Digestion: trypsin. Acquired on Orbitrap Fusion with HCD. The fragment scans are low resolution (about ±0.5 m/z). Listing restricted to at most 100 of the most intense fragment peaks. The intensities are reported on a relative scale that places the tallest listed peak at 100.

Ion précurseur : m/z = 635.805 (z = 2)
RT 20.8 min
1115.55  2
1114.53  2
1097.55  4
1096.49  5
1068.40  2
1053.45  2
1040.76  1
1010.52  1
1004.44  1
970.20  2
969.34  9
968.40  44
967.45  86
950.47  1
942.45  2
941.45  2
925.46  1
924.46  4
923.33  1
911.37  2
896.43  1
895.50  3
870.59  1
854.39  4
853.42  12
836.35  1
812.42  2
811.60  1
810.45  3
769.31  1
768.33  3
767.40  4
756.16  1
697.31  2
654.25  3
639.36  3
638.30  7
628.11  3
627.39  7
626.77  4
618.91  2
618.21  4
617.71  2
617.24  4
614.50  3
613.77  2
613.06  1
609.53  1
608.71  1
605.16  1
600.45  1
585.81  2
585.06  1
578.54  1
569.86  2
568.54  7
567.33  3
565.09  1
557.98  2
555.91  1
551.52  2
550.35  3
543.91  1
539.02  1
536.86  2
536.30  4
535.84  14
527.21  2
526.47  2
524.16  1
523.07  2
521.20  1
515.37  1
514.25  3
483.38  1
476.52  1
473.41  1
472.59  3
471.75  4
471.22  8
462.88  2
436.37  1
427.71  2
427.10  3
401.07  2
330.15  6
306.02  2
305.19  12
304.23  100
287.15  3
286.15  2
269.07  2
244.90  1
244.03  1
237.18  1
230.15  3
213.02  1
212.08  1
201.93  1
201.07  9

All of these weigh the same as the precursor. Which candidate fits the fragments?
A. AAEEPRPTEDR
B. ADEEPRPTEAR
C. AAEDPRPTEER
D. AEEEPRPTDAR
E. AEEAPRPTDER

E fits best.

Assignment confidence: 0.99
Annotation: b2 = 201.07, y2-H2O = 286.15, y2-NH3 = 287.15, y2 = 304.23, b3 = 330.15, b4 = 401.07, y8^2 = 471.22, y9^2 = 535.84, y5 = 617.24, precursor-H2O^2 = 626.77, b6 = 654.25, y7-NH3 = 853.42, y7-NH3 isotope = 854.39, y8-NH3 = 924.46, y8-NH3 isotope = 925.46, y8 = 941.45, b9 = 967.45, b9 isotope = 968.40, b10 = 1096.49